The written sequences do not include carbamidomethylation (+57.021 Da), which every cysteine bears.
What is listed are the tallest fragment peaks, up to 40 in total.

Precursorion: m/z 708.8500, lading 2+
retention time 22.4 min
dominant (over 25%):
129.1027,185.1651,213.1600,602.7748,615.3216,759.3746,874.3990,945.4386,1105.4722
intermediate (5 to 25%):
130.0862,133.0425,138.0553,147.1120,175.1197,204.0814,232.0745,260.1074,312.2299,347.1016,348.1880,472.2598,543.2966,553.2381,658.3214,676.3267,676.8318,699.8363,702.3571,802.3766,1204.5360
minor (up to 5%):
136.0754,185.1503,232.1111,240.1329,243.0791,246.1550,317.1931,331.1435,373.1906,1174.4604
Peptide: VLVCADGSPSNAAR
Reliability: confident
Chemical formula: C57H97N19O21S; Backbone bonds with an ion: 10 of 13; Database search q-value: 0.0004; Protein: Conditioned medium factor receptor 1 (cmfB, Q9U641); Residues: 243-256; Neutral mass: 1415.685 Da
Peak labels: [(133.0425, "immonium C(cam)"), (175.1197, "y1+"), (185.1651, "a2+"), (204.0814, "internal-CA-CO"), (213.1600, "b2+"), (232.0745, "internal-CA"), (232.1111, "internal-VC-CO"), (246.1550, "y2+"), (260.1074, "internal-VC"), (312.2299, "b3+"), (317.1931, "y3+"), (331.1435, "internal-VCA"), (347.1016, "internal-CAD"), (373.1906, "internal-LVC"), (472.2598, "b4+"), (543.2966, "b5+"), (553.2381, "y11++"), (602.7748, "y12++"), (615.3216, "y6+"), (658.3214, "b6+"), (699.8363, "parent-H2O++"), (702.3571, "y7+"), (759.3746, "y8+"), (802.3766, "b8+"), (874.3990, "y9+"), (945.4386, "y10+"), (1105.4722, "y11+"), (1204.5360, "y12+")]

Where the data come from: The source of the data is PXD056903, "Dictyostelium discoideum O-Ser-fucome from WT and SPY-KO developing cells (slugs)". The origin of the sample is Dictyostelium discoideum. Experimental condition: strain: AX3; genotype: wild type; treatment: immunoprecipitation with anti-O-Ser-fucose antibody; extract: anti-FOS immunoprecipitate. The proteins underwent trypsin digestion. How were the spectra acquired? On Q Exactive Plus, using HCD.